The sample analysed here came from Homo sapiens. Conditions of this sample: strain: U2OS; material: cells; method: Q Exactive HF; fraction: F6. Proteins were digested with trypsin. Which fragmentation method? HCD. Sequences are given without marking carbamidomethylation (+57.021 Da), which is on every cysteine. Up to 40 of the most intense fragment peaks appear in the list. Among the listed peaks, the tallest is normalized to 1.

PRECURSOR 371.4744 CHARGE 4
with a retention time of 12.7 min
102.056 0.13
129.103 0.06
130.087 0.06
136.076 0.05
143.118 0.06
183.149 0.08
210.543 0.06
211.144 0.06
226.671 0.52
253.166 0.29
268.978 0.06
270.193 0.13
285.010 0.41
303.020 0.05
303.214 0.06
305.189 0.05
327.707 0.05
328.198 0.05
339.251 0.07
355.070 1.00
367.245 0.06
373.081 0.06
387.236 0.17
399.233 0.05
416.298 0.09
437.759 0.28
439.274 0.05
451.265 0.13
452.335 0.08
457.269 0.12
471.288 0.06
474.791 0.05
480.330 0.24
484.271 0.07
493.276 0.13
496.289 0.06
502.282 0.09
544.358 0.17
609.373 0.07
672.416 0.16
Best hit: IRPLETTQQIRK
Match probability: 99%
Runners-up: none
Formula: C64H115N21O19
Mass error: +0.5 ppm
Share of listed intensity explained: 50%
Protein: Fanconi anemia group J protein (BRIP1, Q9BX63)
Protein's organism: Homo sapiens
Precursor neutral mass: 1481.868 Da
Residues the ladder does not order: R11-K12
Labelled peaks: b2-NH3 (253.166); y7 2+ (437.759); b4 (480.330); y6 2+ (387.236); y4 (544.358); y5 (672.416); b2 (270.193); y8-H2O 2+ (493.276); E immonium (102.056); y11 3+ (457.269); y3 (416.298); y8 2+ (502.282); a4 (452.335); PL-CO internal (183.149); b5 (609.373); a3 (339.251); y2 (303.214); RPLE internal (496.289); y1-H2O (129.103); b3 (367.245); PL internal (211.144); y1-NH3 (130.087); b5 2+ (305.189); y5-NH3 2+ (328.198)